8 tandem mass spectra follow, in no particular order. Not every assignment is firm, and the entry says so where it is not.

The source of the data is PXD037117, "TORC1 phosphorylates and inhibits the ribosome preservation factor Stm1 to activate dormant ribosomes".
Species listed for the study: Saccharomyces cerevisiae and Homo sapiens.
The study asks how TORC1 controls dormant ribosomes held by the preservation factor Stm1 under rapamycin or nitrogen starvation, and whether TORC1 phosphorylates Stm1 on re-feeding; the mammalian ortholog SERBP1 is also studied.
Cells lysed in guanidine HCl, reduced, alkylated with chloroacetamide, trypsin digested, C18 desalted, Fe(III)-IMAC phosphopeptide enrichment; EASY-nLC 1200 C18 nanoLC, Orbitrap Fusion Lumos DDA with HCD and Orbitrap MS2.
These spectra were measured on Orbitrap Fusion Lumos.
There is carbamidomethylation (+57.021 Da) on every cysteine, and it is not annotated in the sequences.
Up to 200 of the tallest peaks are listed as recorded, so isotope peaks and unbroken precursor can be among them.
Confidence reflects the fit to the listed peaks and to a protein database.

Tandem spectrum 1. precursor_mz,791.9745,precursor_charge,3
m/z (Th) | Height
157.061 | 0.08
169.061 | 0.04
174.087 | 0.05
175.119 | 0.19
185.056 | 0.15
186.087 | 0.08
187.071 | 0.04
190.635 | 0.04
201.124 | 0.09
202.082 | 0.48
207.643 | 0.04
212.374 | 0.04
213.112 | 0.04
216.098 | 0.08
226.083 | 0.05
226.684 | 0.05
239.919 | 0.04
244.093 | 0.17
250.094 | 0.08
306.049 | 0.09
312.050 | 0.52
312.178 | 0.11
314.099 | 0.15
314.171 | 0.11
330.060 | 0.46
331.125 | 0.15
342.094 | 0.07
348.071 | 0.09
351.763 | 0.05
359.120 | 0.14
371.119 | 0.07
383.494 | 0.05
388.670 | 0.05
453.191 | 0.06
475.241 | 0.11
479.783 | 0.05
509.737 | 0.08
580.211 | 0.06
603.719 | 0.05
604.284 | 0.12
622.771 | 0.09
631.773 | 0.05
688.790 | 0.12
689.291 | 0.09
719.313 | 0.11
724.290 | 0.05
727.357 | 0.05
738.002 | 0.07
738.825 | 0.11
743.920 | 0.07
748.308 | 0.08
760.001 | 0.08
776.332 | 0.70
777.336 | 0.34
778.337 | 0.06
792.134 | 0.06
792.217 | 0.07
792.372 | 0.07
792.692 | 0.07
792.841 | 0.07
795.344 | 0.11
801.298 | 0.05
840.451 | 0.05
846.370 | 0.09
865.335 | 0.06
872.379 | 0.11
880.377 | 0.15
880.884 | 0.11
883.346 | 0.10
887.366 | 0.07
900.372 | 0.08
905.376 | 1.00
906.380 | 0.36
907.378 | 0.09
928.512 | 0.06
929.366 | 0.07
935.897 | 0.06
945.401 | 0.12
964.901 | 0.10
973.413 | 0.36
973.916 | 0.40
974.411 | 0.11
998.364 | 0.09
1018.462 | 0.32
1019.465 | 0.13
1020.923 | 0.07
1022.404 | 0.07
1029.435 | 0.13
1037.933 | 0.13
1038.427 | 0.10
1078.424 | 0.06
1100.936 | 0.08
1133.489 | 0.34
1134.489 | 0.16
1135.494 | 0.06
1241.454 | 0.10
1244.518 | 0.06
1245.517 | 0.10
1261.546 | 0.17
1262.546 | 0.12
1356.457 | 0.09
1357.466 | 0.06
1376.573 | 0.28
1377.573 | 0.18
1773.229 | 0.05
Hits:
1) SNEGES(+79.97)TNVDQDIEGDEYHR | moderate
2) SNEGEST(+79.97)NVDQDIEGDEYHR | very weak
Identified fragments (top candidate): 175.119 y1, 312.178 y2, 475.241 y3, 604.284 y4, 719.313 y5, 776.332 y6, 388.670 y6++, 905.376 y7, 453.191 y7++, 1018.462 y8, 509.737 y8++, 1133.489 y9, 1261.546 y10, 1376.573 y11, 688.790 y11++, 795.344 y13++, 929.366 y15++, 1022.404 y17++, 202.082 b2, 331.125 b3, 1356.457 b12, 887.366 y7-H2O, 1244.518 y10-NH3, 880.377 y15-H3PO4++, 973.413 y17-H3PO4++, 1037.933 y18-H3PO4++, 185.056 b2-NH3, 314.099 b3-NH3, 371.119 b4-NH3, 801.298 b8-H3PO4, 900.372 b9-H3PO4, 174.087 a2, 169.061 EG-H2O internal, 187.071 EG internal, 216.098 TN internal, 226.083 NE-H2O internal, 244.093 NE internal, 359.120 DQD internal, 689.291 y11++ isotope, 777.336 y6 isotope, 778.337 y6 2nd isotope, 880.884 y15-H3PO4++ isotope, 906.380 y7 isotope, 907.378 y7 2nd isotope, 973.916 y17-H3PO4++ isotope, 974.411 y17-H3PO4++ 2nd isotope, 1019.465 y8 isotope, 1038.427 y18-H3PO4++ isotope, 1134.489 y9 isotope, 1135.494 y9 2nd isotope, 1262.546 y10 isotope, 1357.466 b12 isotope, 1377.573 y11 isotope

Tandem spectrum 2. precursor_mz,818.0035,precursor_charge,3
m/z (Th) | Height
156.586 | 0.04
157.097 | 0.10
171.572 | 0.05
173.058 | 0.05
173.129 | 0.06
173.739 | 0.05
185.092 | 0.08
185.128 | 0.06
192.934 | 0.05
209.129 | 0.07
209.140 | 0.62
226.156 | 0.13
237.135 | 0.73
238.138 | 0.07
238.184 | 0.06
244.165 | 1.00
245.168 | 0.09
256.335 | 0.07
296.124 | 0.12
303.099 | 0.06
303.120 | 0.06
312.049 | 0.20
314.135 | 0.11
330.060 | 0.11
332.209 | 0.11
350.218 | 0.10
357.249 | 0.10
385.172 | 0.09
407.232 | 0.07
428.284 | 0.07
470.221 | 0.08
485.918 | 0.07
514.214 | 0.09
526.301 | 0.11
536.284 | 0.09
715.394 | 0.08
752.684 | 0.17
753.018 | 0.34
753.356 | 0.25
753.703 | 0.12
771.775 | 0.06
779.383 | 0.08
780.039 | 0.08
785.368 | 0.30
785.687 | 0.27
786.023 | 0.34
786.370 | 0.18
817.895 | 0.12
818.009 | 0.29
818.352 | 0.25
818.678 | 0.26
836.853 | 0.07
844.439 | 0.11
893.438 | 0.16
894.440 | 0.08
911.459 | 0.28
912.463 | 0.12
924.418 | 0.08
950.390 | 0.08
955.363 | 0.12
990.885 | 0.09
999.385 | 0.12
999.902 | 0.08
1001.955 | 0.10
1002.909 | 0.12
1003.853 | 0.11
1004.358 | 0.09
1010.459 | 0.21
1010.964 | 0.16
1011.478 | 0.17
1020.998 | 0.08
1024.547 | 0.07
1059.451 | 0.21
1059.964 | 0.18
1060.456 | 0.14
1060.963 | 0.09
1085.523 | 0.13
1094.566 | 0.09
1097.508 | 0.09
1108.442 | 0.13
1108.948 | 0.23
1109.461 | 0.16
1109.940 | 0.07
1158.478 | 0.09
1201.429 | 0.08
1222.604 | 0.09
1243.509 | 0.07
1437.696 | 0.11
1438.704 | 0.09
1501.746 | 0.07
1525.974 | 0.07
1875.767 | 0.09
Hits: not identified

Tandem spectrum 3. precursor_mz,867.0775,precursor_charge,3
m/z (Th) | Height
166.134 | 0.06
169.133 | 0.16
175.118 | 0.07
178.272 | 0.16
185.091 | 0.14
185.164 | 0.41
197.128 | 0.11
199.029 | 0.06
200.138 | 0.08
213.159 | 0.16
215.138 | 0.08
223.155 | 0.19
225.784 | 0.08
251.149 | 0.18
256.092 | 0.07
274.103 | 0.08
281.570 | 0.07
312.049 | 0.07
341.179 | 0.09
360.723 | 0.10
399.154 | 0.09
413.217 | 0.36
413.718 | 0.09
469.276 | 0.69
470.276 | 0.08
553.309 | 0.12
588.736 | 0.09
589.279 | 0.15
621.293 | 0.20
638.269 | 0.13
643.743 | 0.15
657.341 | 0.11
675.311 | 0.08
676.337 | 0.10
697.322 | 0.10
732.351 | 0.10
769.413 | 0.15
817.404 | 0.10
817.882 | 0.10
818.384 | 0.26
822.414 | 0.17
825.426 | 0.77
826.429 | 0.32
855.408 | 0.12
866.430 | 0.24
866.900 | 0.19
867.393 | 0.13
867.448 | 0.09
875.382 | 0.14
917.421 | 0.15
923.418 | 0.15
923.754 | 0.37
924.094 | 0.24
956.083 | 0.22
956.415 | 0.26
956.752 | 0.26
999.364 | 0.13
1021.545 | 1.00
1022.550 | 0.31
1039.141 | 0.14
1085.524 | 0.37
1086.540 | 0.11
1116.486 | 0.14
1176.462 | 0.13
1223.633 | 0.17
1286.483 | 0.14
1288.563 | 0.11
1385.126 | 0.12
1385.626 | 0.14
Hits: not identified

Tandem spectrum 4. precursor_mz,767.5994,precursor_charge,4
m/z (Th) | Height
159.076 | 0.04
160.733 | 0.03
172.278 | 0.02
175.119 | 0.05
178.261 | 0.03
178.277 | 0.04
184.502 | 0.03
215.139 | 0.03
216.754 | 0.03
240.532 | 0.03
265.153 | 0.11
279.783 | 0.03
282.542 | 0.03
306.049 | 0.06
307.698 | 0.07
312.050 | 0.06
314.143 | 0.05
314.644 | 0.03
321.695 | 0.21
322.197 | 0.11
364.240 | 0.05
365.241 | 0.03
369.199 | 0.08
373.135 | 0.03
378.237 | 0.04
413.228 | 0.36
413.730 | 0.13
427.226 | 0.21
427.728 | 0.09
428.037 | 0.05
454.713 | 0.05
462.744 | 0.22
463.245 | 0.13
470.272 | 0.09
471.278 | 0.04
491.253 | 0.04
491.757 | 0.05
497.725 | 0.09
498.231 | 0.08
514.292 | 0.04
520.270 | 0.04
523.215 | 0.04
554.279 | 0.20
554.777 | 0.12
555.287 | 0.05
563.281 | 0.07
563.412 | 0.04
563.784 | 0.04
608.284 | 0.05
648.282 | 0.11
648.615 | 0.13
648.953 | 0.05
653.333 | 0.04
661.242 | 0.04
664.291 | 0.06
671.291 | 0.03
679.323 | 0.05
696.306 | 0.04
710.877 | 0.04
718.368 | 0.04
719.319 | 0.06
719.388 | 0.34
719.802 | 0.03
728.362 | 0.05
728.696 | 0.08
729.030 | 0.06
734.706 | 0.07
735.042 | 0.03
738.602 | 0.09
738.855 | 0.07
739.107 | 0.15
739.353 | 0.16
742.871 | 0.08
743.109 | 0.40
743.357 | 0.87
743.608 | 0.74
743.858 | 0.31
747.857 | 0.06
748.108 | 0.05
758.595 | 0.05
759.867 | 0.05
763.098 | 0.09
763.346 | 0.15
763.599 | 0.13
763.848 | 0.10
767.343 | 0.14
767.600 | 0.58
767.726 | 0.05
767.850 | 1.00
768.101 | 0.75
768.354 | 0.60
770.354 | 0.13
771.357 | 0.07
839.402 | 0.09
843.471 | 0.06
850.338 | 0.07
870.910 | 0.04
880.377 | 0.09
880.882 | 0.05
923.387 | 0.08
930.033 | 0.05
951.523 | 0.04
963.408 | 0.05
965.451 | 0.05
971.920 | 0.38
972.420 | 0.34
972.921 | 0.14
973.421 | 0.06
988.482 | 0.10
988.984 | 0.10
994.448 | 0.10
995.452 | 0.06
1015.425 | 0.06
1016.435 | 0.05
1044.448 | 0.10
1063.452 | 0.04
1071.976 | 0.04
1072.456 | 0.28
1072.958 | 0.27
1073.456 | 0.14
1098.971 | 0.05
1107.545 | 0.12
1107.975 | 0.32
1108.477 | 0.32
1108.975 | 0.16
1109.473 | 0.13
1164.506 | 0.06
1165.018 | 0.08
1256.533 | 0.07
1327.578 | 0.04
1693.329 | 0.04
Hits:
1) RRFS(+79.97)IIAGGSPSSSQEAFDSHGNTEHGR | very strong
Identified fragments: 175.119 y1, 369.199 y3, 770.354 y7, 994.448 y9, 497.725 y9++, 1256.533 y11, 1327.578 y12, 664.291 y12++, 923.387 y17++, 971.920 y18++, 648.282 y18+++, 1015.425 y19++, 696.306 y20+++, 1072.456 y21++, 1107.975 y22++, 1164.506 y23++, 314.143 b4++, 427.226 b6++, 462.744 b7++, 491.253 b8++, 563.281 b10++, 870.910 b16++, 719.802 y13-H2O++, 963.408 y18-NH3++, 1063.452 y21-H2O++, 1098.971 y22-H2O++, 265.153 b4-H3PO4++, 321.695 b5-H3PO4++, 378.237 b6-H3PO4++, 1107.545 b10-H2O, 514.292 b10-H3PO4++, 554.279 b10-H2O++, 988.482 b19-H3PO4++, 1071.976 b20-H2O++, 743.109 parent-H3PO4++++, 763.098 parent-H2O++++, 763.346 parent-NH3++++, 767.600 parent++++, 314.644 b4++ isotope, 322.197 b5-H3PO4++ isotope, 427.728 b6++ isotope, 463.245 b7++ isotope, 498.231 y9++ isotope, 554.777 b10-H2O++ isotope, 555.287 b10-H2O++ 2nd isotope, 563.784 b10++ isotope, 648.615 y18+++ isotope, 648.953 y18+++ 2nd isotope, 743.357 parent-H3PO4++++ isotope, 743.608 parent-H3PO4++++ 2nd isotope, 743.858 parent-H3PO4++++ 3rd isotope, 763.599 parent-NH3++++ isotope, 763.848 parent-NH3++++ 2nd isotope, 767.850 parent++++ isotope, 768.101 parent++++ 2nd isotope, 768.354 parent++++ 3rd isotope, 771.357 y7 isotope, 972.420 y18++ isotope, 972.921 y18++ 2nd isotope, 973.421 y18++ 3rd isotope, 988.984 b19-H3PO4++ isotope, 995.452 y9 isotope, 1072.958 y21++ isotope, 1073.456 y21++ 2nd isotope, 1108.477 y22++ isotope, 1108.975 y22++ 2nd isotope, 1109.473 y22++ 3rd isotope, 1165.018 y23++ isotope

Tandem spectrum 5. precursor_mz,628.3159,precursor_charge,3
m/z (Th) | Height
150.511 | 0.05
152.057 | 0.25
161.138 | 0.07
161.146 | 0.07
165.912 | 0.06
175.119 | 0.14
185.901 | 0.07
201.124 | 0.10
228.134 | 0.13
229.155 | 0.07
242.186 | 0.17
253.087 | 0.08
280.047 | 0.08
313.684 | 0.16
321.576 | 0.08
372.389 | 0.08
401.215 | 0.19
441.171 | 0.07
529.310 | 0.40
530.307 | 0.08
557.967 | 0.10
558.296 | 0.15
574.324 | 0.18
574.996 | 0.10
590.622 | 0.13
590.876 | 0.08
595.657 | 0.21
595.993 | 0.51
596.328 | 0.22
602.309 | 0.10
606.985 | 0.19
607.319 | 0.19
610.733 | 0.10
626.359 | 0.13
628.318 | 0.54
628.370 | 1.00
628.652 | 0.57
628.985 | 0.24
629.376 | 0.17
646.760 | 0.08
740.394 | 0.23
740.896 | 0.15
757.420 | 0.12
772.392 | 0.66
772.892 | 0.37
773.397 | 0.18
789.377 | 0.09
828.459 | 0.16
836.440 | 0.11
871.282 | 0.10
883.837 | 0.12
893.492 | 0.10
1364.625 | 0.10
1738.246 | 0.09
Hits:
1) LKAS(+79.97)SLDLM(+15.99)AEVKPER | weak
2) LKASS(+79.97)LDLM(+15.99)AEVKPER | weak
Identified fragments (top candidate): 175.119 y1, 401.215 y3, 529.310 y4, 757.420 y6, 828.459 y7, 602.309 y10++, 590.622 y15+++, 242.186 b2, 740.394 y6-NH3, 772.392 y14-H3PO4++, 836.440 y15-H3PO4++, 595.657 parent-H3PO4+++, 606.985 parent-CH4SO+++, 628.318 parent+++, 530.307 y4 isotope, 607.319 parent-CH4SO+++ isotope, 628.652 parent+++ isotope, 628.985 parent+++ 2nd isotope, 772.892 y14-H3PO4++ isotope, 773.397 y14-H3PO4++ 2nd isotope

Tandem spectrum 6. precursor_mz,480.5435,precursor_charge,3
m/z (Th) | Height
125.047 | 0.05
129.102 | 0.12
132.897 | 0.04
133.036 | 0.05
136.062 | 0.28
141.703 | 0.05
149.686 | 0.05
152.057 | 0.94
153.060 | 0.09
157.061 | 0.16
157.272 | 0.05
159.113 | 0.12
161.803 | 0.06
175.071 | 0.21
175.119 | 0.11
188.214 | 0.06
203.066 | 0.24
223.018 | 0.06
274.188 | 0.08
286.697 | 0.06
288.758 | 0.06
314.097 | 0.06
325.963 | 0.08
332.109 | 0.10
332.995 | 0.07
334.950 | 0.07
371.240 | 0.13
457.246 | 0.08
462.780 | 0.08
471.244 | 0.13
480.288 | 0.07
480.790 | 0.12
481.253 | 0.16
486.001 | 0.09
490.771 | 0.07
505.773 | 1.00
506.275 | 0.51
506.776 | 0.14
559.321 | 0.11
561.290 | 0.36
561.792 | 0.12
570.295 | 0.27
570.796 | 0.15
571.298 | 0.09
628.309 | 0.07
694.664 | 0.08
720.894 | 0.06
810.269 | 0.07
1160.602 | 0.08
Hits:
1) SDEPS(+79.97)RESTPVR | moderate
2) SDEPSREST(+79.97)PVR | very weak
3) SDEPSRES(+79.97)TPVR | very weak
Identified fragments (top candidate): 175.119 y1, 274.188 y2, 371.240 y3, 559.321 y5, 203.066 b2, 332.109 b3, 457.246 y8-H3PO4++, 505.773 y9-H3PO4++, 570.295 y10-H3PO4++, 314.097 b3-H2O, 175.071 a2, 506.275 y9-H3PO4++ isotope, 506.776 y9-H3PO4++ 2nd isotope, 570.796 y10-H3PO4++ isotope, 571.298 y10-H3PO4++ 2nd isotope

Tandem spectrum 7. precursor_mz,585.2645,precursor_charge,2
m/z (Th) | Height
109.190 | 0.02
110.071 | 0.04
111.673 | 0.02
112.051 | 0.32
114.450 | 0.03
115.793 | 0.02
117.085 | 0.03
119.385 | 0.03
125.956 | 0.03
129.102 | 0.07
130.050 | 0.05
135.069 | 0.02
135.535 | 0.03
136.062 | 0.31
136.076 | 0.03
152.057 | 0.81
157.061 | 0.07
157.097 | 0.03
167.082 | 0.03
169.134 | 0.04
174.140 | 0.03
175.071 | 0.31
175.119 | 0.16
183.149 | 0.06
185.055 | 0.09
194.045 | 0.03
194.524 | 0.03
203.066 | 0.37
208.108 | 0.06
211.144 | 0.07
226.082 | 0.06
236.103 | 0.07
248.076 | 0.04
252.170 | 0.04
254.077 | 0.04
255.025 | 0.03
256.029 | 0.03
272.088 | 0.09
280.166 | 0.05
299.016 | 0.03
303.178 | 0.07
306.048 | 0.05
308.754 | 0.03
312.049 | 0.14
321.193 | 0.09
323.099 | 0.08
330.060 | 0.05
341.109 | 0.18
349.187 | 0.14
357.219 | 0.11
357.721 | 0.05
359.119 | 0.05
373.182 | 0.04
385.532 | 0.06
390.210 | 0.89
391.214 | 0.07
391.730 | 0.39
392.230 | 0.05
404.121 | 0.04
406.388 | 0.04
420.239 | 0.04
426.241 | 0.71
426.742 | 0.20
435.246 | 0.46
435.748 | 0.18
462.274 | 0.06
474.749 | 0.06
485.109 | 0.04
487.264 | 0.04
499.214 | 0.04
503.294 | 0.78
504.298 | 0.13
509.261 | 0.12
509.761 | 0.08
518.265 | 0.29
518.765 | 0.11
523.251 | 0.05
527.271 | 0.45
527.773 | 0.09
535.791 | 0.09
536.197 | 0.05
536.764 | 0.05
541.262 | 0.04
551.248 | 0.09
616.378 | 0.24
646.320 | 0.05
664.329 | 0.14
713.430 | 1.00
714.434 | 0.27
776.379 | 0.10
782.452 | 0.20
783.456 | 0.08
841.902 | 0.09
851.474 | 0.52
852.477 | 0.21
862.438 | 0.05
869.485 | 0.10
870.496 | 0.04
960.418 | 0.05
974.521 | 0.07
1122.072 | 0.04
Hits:
1) DSSS(+79.97)PIISQR | very strong
Identified fragments: 175.119 y1, 303.178 y2, 390.210 y3, 503.294 y4, 616.378 y5, 713.430 y6, 357.219 y6++, 203.066 b2, 373.182 y3-NH3, 782.452 y7-H3PO4, 391.730 y7-H3PO4++, 869.485 y8-H3PO4, 435.246 y8-H3PO4++, 185.055 b2-H2O, 272.088 b3-H2O, 359.119 b4-H3PO4, 175.071 a2, 183.149 PI-CO internal, 211.144 PI internal, 357.721 y6++ isotope, 391.214 y3 isotope, 392.230 y7-H3PO4++ isotope, 435.748 y8-H3PO4++ isotope, 504.298 y4 isotope, 714.434 y6 isotope, 783.456 y7-H3PO4 isotope, 870.496 y8-H3PO4 isotope

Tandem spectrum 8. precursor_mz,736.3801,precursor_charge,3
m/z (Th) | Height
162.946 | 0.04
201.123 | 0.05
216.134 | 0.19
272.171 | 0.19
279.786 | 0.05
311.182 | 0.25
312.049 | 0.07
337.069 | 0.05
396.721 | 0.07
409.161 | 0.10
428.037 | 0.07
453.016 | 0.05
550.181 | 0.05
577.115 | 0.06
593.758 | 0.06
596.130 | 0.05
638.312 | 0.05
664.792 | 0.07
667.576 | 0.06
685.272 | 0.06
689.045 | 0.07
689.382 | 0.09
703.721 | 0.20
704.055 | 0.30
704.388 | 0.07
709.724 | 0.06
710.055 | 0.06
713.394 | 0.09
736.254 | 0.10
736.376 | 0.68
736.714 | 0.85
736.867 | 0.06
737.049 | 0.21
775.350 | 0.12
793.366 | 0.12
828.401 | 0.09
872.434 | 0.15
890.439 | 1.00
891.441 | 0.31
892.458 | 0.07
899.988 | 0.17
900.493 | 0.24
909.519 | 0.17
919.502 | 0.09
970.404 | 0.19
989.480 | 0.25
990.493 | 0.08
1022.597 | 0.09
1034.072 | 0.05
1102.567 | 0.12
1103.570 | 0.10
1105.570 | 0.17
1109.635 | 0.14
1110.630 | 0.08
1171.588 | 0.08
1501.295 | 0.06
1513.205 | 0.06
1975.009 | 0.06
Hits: none found